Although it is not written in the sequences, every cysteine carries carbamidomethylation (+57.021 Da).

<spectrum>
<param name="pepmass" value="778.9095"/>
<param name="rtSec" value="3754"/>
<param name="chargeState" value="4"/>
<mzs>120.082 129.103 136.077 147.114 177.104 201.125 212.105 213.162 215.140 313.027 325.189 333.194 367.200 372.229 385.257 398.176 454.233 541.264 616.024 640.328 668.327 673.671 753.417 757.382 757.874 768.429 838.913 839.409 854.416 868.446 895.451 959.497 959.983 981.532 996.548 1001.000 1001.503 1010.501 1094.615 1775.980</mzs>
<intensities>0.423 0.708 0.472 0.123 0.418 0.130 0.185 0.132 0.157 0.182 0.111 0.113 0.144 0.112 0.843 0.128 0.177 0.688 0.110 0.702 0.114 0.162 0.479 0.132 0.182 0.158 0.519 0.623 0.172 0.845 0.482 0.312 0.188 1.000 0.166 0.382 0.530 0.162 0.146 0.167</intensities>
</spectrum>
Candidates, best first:
#1 KGFGEDFKQLESFYIQTLLDIVSSYGK (confidence 99%)
Mods: none
Calculated mass: 3111.5805 Da
Mass error: +9.1 ppm
Share of listed intensity explained: 71%
Source protein: Beta-hexosaminidase subunit alpha (HEXA, P06865)
Species: Homo sapiens
Neutral mass: 3111.609 Da
Order not shown by the fragments: K1-F3, G4-F13, Q16-T17, Y25-G26
What each peak is:
ion	m/z
immonium F	120.082
y1-H2O	129.103
immonium Y	136.077
y1	147.114
IV internal	213.162
TL internal	215.140
b3	333.194
y3	367.200
SFY internal	398.176
y4	454.233
y5	541.264
y6	640.328
b17+++	673.671
y7	753.417
b13++	757.382
b14++	838.913
b14++ iso1	839.409
y8	868.446
b15++	895.451
y9	981.532
b17-H2O++	1001.000
b17-H2O++ iso1	1001.503
y10	1094.615

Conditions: The sample was sourced from Homo sapiens. Enzymatic digestion was performed using trypsin. Fragmentation used: HCD.